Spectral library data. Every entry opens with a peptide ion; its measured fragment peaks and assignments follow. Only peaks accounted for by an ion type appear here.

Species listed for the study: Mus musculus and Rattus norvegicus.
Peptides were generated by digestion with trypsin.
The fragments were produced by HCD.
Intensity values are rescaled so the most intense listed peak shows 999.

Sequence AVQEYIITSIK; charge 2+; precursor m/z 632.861
101.071	777	imm. Q
102.055	190	imm. E
129.102	570	y1-H2O
130.086	159	y1-NH3
136.075	525	imm. Y
143.118	999	a2
147.112	302	y1
171.113	387	b2
260.196	120	y2
299.171	218	b3
347.229	183	y3
406.196	67	EYI internal
421.169	69	QEY internal
428.212	107	b4
448.277	418	y4
538.802	500	y9-H2O 2+
561.361	435	y5
591.273	80	b5
674.445	275	y6
837.506	379	y7
966.552	324	y8
1077.578	138	y9-NH3
1094.607	253	y9
ID confidence: firm

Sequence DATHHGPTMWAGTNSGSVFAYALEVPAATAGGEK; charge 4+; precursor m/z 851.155
102.055	60	imm. E
120.081	281	imm. F
129.102	66	y1-H2O
130.086	37	y1-NH3
136.076	406	imm. Y
141.102	61	PA-CO internal
147.112	59	y1
157.134	25	AL-CO internal
159.092	38	imm. W
169.096	65	PA internal
185.128	52	AL internal
195.602	22	y4 2+
199.106	27	PT internal
204.086	22	b4-H2O 2+
215.138	31	LE-CO internal
235.108	33	AY internal
243.134	112	LE internal
314.169	30	ALE internal
318.179	29	VFA internal
390.197	58	y4
401.207	261	y9 2+
412.218	29	PAATA internal
461.234	71	y5
562.281	53	y6
603.261	43	b11 2+
633.317	85	y7
704.353	102	y8
783.391	43	y9-H2O
801.407	999	y9
845.849	123	b17-H2O 2+
854.856	100	b17 2+
895.390	140	b18-H2O 2+
900.472	168	y10
904.391	138	b18 2+
948.397	56	b9
949.385	36	b9 iso1
968.927	40	b19-H2O 2+
977.924	123	b19 2+
978.430	265	b19 2+ iso1
1004.441	39	b20-H2O 2+
1004.924	40	b20-NH3 2+
1013.445	380	b20 2+
1029.516	104	y11
1094.972	100	b21 2+
1095.465	170	b21 2+ iso1
1130.496	157	b22 2+
1134.467	36	b10
1142.600	52	y12
1143.585	32	y12 iso1
ID confidence: firm